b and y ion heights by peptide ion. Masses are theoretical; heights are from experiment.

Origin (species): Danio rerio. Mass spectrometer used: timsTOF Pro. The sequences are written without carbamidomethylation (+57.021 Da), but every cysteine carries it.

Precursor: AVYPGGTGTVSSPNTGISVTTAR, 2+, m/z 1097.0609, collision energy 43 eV
246.156 : 54 y2
334.176 : 35 b3
347.204 : 46 y3
431.229 : 12 b4
448.251 : 69 y4
488.250 : 11 b5
547.320 : 45 y5
634.352 : 100 y6
646.320 : 47 b7
703.341 : 48 b8
747.436 : 31 y7
804.389 : 53 b9
804.457 : 29 y8
903.457 : 42 b10
905.505 : 11 y9
990.489 : 12 b11
1019.548 : 32 y10
1077.521 : 60 b12
1116.601 : 11 y11
1203.633 : 26 y12
1290.665 : 13 y13
1389.733 : 14 y14

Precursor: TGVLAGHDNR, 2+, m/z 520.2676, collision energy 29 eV
258.145 : 98 b3
289.162 : 22 y2
404.189 : 35 y3
541.248 : 25 y4
598.269 : 20 y5
669.306 : 32 y6
751.373 : 79 b8
782.390 : 100 y7

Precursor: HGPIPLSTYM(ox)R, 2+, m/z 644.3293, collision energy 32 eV
195.088 : 45 b2
405.224 : 100 b4
485.218 : 40 y3
586.265 : 11 y4
615.361 : 20 b6
673.297 : 81 y5
702.393 : 23 b7
786.381 : 25 y6
883.434 : 67 y7
996.518 : 53 y8
1093.571 : 22 y9
1150.593 : 12 y10

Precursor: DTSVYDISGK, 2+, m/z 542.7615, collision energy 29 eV
291.166 : 100 y3
304.114 : 24 b3
404.250 : 98 y4
519.277 : 44 y5
566.246 : 25 b5
682.341 : 88 y6
781.409 : 54 y7
868.441 : 43 y8

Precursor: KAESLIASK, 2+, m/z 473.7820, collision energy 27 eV
234.145 : 30 y2
305.182 : 100 y3
329.182 : 51 b3
416.214 : 16 b4
418.266 : 39 y4
529.298 : 63 b5
531.350 : 56 y5
618.382 : 36 y6
642.382 : 46 b6
713.419 : 23 b7
747.425 : 59 y7
800.451 : 8 b8
818.462 : 87 y8

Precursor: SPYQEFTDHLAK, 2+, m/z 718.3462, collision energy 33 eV
331.234 : 11 y3
348.155 : 56 b3
468.293 : 53 y4
476.214 : 100 b4
583.320 : 69 y5
605.257 : 56 b5
684.367 : 75 y6
752.325 : 22 b6
831.436 : 65 y7
853.373 : 40 b7
960.479 : 82 y8
968.400 : 34 b8
1088.537 : 40 y9
1105.458 : 53 b9
1251.600 : 10 y10
1289.580 : 9 b11

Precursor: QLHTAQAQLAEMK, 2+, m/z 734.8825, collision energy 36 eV
242.150 : 24 b2
278.153 : 95 y2
379.209 : 100 b3
407.196 : 27 y3
478.233 : 68 y4
480.257 : 45 b4
551.294 : 26 b5
591.317 : 30 y5
679.352 : 13 b6
719.376 : 10 y6
750.389 : 25 b7
790.413 : 42 y7
878.448 : 18 b8
918.471 : 19 y8
989.508 : 16 y9
991.532 : 20 b9
1062.569 : 10 b10
1090.556 : 15 y10
1191.612 : 9 b11
1227.615 : 10 y11
1322.652 : 7 b12

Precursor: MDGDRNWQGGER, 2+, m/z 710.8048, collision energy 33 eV
418.204 : 40 y4
546.263 : 100 y5
575.224 : 66 b5
689.267 : 18 b6
732.342 : 86 y6
846.385 : 38 y7
875.346 : 62 b7

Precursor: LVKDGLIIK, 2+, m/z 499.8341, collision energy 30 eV
213.160 : 35 b2
373.281 : 27 y3
456.282 : 57 b4
486.365 : 56 y4
513.303 : 63 b5
543.386 : 61 y5
626.387 : 43 b6
658.413 : 85 y6
739.471 : 44 b7
786.508 : 100 y7
885.577 : 39 y8

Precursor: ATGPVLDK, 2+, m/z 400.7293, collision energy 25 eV
262.140 : 61 y2
375.224 : 100 y3
474.292 : 49 y4
571.345 : 88 y5
628.366 : 36 y6
729.414 : 66 y7

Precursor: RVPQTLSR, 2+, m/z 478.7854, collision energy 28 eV
256.177 : 98 b2
375.235 : 71 y3
476.283 : 55 y4
481.288 : 39 b4
582.336 : 56 b5
604.341 : 66 y5
695.420 : 44 b6
701.394 : 100 y6
782.452 : 15 b7
800.462 : 67 y7

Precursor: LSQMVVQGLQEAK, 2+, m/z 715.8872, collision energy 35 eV
329.182 : 84 b3
460.222 : 41 b4
475.251 : 16 y4
559.291 : 14 b5
588.335 : 21 y5
645.357 : 100 y6
658.359 : 51 b6
773.415 : 29 y7
872.484 : 81 y8
971.552 : 17 y9
1102.593 : 19 y10
1213.625 : 30 b11

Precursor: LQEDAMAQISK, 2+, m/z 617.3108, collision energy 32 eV
234.145 : 62 y2
242.150 : 59 b2
347.229 : 29 y3
371.193 : 41 b3
475.287 : 100 y4
486.219 : 63 b4
546.325 : 12 y5
688.297 : 36 b6
748.402 : 57 y7
759.334 : 50 b7
863.429 : 13 y8
887.393 : 21 b8
992.472 : 30 y9
1000.477 : 23 b9

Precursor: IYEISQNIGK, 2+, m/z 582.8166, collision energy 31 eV
277.155 : 20 b2
317.218 : 40 y3
406.197 : 25 b3
431.261 : 20 y4
519.281 : 21 b4
559.320 : 34 y5
606.313 : 36 b5
646.352 : 100 y6
759.436 : 81 y7
848.415 : 34 b7
888.479 : 78 y8
1051.542 : 44 y9